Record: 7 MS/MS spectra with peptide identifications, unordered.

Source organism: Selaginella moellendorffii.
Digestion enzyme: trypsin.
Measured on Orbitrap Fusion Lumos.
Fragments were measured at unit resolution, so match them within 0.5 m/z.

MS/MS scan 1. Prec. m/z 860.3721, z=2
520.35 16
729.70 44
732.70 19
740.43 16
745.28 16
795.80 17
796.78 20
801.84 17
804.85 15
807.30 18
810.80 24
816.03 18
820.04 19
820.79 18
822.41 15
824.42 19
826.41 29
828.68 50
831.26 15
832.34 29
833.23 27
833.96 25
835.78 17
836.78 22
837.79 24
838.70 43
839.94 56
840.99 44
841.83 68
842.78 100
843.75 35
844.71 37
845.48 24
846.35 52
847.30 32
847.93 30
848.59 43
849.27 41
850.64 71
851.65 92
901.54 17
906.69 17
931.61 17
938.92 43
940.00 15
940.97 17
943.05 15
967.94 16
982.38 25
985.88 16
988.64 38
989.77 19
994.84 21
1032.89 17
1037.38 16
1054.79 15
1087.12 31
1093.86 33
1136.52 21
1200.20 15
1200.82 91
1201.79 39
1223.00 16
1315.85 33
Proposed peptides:
1) SM(ox)GIDPDGPWEM(ox)AGPK, fairly confident
Mods: oxidation on M2 and oxidation on M12 | Elemental formula: C73H110N18O26S2 | Precursor mass error: +1.0 ppm | Order not fixed by the main ion series: S1-I4, P6-D7, P9-K16
Assignments: 520.35 -> b5; 732.70 -> b7; 851.65 -> precursor-H2O++; 931.61 -> y8; 988.64 -> y9; 989.77 -> y9 isotope; 1054.79 -> b10-H2O; 1200.82 -> y11; 1315.85 -> y12

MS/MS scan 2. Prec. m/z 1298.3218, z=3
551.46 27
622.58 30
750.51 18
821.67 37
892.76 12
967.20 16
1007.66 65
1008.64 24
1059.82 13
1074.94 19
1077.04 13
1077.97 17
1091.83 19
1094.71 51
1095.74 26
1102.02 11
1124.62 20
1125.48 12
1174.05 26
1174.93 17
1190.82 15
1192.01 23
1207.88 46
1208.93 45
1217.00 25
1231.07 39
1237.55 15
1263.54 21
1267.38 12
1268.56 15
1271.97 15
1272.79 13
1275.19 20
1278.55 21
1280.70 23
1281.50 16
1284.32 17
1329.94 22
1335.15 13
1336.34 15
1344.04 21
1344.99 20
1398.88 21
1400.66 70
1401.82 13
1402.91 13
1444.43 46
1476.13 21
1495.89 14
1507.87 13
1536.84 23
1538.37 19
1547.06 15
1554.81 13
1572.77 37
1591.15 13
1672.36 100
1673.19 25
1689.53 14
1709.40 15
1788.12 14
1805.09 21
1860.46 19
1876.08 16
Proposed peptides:
1) AAGFTEENGTLGDVIETVAGSDLVLLLISDAAQADNFR, fairly confident
Mods: none | Elemental formula: C169H270N44O61 | Precursor mass error: +1.5 ppm | Order not fixed by the main ion series: A1-L11, G12-V18, A19-G20, S21-L23, D35-R38
Assignments: 551.46 -> y4; 622.58 -> y5; 750.51 -> y6; 821.67 -> y7; 892.76 -> y8; 967.20 -> b20++; 1007.66 -> y9; 1008.64 -> y9 isotope; 1091.83 -> b11; 1094.71 -> y10; 1095.74 -> y10 isotope; 1124.62 -> b23++; 1190.82 -> y11-NH3; 1207.88 -> y11; 1231.07 -> b25++; 1278.55 -> b26-H2O++; 1335.15 -> b27-H2O++; 1344.04 -> b27++; 1400.66 -> b28++; 1547.06 -> y14; 1572.77 -> b32++; 1788.12 -> b18-NH3; 1805.09 -> b18; 1876.08 -> b19 or y36++

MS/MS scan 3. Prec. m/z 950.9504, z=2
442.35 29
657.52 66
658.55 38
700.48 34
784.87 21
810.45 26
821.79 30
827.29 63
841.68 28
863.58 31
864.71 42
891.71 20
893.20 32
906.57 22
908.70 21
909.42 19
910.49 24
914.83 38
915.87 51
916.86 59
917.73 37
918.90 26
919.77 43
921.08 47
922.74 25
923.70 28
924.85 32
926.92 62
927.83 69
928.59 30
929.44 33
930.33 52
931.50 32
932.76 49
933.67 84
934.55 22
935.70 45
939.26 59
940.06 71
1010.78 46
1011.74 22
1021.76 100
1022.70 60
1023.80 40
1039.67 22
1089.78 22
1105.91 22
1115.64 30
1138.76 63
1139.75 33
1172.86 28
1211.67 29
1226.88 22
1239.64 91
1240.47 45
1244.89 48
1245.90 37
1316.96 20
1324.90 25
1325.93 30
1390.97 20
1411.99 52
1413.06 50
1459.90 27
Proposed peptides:
1) SAM(ox)LASWQFYEEGPLR, fairly confident
Mods: oxidation on M3 | Elemental formula: C86H125N21O26S | Precursor mass error: +2.0 ppm | Order not fixed by the main ion series: S1-A5, G13-R16
Assignments: 442.35 -> y4; 700.48 -> y6; 863.58 -> y7; 891.71 -> b8; 1010.78 -> y8; 1011.74 -> y8 isotope; 1138.76 -> y9; 1139.75 -> y9 isotope; 1324.90 -> y10; 1411.99 -> y11; 1413.06 -> y11 isotope; 1459.90 -> b12

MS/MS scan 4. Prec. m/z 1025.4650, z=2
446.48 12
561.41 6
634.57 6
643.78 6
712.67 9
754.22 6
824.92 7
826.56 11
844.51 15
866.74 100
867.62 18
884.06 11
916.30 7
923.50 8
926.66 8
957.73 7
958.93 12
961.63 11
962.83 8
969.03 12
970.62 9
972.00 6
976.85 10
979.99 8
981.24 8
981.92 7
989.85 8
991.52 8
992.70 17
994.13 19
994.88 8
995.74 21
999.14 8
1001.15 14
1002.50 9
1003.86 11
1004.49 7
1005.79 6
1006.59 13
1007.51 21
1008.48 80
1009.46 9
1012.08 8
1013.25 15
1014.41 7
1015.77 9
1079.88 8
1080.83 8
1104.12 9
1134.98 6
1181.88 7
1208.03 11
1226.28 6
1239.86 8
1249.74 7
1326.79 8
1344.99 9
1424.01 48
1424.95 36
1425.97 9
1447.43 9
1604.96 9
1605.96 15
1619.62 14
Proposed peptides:
1) WPDEVPSHEEGPEDGTIR, fairly confident
Mods: none | Elemental formula: C88H128N24O33 | Precursor mass error: +3.8 ppm | Order not fixed by the main ion series: W1-P2, D3-V5, H8-E10, G11-E13, G15-R18
Assignments: 446.48 -> y4; 561.41 -> y5; 712.67 -> y13++; 826.56 -> y8-H2O or y15++; 844.51 -> y8; 884.06 -> y16++; 1239.86 -> y11; 1326.79 -> y12; 1424.01 -> y13; 1424.95 -> y13 isotope; 1604.96 -> b14

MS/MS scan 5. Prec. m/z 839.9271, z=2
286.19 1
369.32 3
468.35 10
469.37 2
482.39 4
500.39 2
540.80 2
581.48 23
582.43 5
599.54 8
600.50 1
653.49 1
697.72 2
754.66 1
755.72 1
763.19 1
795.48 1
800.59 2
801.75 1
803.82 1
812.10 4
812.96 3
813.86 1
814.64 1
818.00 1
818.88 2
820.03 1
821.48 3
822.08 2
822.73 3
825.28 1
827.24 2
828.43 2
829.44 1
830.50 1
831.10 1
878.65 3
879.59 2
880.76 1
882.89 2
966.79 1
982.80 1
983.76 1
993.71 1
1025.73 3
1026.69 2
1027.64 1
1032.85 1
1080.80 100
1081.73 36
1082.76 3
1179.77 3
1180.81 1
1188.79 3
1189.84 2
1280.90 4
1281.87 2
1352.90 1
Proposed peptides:
1) DAVITVPPYFGQSER, fairly confident
Mods: none | Elemental formula: C76H115N19O24 | Precursor mass error: +2.0 ppm | Order not fixed by the main ion series: D1-V3, P7-R15
Assignments: 482.39 -> b5-H2O; 581.48 -> b6-H2O; 582.43 -> b6-H2O isotope; 599.54 -> b6; 600.50 -> b6 isotope; 697.72 -> y12++; 1080.80 -> y9; 1081.73 -> y9 isotope; 1179.77 -> y10; 1180.81 -> y10 isotope; 1280.90 -> y11; 1281.87 -> y11 isotope

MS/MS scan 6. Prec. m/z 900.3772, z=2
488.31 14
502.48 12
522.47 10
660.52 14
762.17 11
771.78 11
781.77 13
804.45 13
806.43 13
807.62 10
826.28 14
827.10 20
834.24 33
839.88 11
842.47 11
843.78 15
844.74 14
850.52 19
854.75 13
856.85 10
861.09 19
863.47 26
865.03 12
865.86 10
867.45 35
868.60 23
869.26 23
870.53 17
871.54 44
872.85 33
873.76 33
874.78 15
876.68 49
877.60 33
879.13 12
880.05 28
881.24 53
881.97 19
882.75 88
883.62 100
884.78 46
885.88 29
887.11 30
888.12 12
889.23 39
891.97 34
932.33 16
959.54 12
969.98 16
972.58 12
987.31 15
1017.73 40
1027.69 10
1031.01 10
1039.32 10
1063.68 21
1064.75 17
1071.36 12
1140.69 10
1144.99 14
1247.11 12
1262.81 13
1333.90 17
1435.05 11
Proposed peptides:
1) (ac)-ADHTAQASSGGDGDESPR, fairly confident
Mods: acetylation on the N-terminus | Elemental formula: C69H106N24O33 | Precursor mass error: +2.5 ppm | Order not fixed by the main ion series: A1-S9, G10-D12, G13-D14, E15-R18
Assignments: 488.31 -> y4; 660.52 -> y6; 806.43 -> b8-H2O; 889.23 -> y9

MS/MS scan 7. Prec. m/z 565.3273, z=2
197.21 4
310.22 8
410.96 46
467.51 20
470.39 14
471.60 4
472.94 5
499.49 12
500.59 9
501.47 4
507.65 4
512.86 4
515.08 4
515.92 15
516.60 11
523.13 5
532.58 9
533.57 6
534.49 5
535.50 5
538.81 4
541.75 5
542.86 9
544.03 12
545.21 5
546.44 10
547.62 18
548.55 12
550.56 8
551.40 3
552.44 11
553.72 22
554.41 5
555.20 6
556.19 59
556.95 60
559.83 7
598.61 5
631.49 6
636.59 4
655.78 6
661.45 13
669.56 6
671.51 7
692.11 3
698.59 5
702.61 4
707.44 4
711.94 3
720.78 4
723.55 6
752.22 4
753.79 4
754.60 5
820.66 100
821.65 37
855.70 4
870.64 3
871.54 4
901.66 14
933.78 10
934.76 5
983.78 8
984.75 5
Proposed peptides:
1) VPIPSHPLGGR, confident
Mods: none | Elemental formula: C51H84N16O13 | Precursor mass error: -0.3 ppm | Order not fixed by the main ion series: P7-R11
Assignments: 197.21 -> b2; 310.22 -> b3; 410.96 -> y8++; 467.51 -> y9++; 499.49 -> y5; 515.92 -> y10++; 556.19 -> precursor-H2O++; 631.49 -> b6; 636.59 -> y6; 723.55 -> y7; 820.66 -> y8; 821.65 -> y8 isotope; 933.78 -> y9; 934.76 -> y9 isotope